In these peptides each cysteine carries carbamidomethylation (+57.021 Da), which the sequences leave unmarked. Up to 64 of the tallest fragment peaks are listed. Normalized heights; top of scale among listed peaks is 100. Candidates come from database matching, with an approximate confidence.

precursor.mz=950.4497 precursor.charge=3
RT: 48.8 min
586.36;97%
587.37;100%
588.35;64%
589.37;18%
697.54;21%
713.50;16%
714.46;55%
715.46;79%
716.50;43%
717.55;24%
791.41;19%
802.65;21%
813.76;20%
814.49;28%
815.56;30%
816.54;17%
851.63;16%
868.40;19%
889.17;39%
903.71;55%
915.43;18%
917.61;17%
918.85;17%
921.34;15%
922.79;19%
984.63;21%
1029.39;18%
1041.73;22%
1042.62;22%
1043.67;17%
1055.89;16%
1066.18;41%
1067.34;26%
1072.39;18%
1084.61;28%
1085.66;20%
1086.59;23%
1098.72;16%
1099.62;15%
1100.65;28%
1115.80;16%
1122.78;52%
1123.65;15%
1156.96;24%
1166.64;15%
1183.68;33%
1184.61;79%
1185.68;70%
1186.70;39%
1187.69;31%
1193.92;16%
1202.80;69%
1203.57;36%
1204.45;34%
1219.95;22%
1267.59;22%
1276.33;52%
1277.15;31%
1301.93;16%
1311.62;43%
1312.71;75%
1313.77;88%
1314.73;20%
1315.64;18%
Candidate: NALFCLESAWKTAQEGDHGSHVYTK
Certainty: very likely, 90%
PTMs: only the fixed ones
Monoisotopic mass: 2848.3239 Da
Share of listed intensity explained: 15%
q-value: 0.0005
Protein match: Alpha-2-macroglobulin (A2M, P01023)
Protein's organism: Homo sapiens
Order taken from the database: N1-L3, E7-A9, W10-E15, G16-H18, G19-V22, T24-K25
Fragment annotation:
586.36;97% ?
587.37;100% ?
588.35;64% ?
589.37;18% ?
697.54;21% ?
713.50;16% ?
714.46;55% ?
715.46;79% ?
716.50;43% ?
717.55;24% ?
791.41;19% y7
802.65;21% ?
813.76;20% ?
814.49;28% ?
815.56;30% ?
816.54;17% ?
851.63;16% ?
868.40;19% ?
889.17;39% ?
903.71;55% ?
915.43;18% ?
917.61;17% ?
918.85;17% ?
921.34;15% ?
922.79;19% y16++
984.63;21% ?
1029.39;18% ?
1041.73;22% ?
1042.62;22% ?
1043.67;17% ?
1055.89;16% ?
1066.18;41% y19++
1067.34;26% ?
1072.39;18% ?
1084.61;28% ?
1085.66;20% ?
1086.59;23% ?
1098.72;16% ?
1099.62;15% ?
1100.65;28% y10
1115.80;16% ?
1122.78;52% y20++
1123.65;15% ?
1156.96;24% ?
1166.64;15% ?
1183.68;33% ?
1184.61;79% ?
1185.68;70% ?
1186.70;39% ?
1187.69;31% ?
1193.92;16% ?
1202.80;69% y21++
1203.57;36% ?
1204.45;34% ?
1219.95;22% b22++
1267.59;22% ?
1276.33;52% y22++
1277.15;31% ?
1301.93;16% b23++
1311.62;43% ?
1312.71;75% ?
1313.77;88% ?
1314.73;20% ?
1315.64;18% ?

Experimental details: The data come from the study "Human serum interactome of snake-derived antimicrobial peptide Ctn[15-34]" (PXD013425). Sample source (organism): Homo sapiens. Affinity-purified serum proteins reduced (DTT), alkylated (iodoacetamide), trypsin-digested in solution, desalted on UltraMicroSpin columns, analysed by LC-MS/MS on an LTQ-Orbitrap Velos Pro. Proteins were digested with trypsin. Spectra from LTQ Orbitrap Velos, fragmentation method CID. The fragment scans are low resolution (about ±0.5 m/z).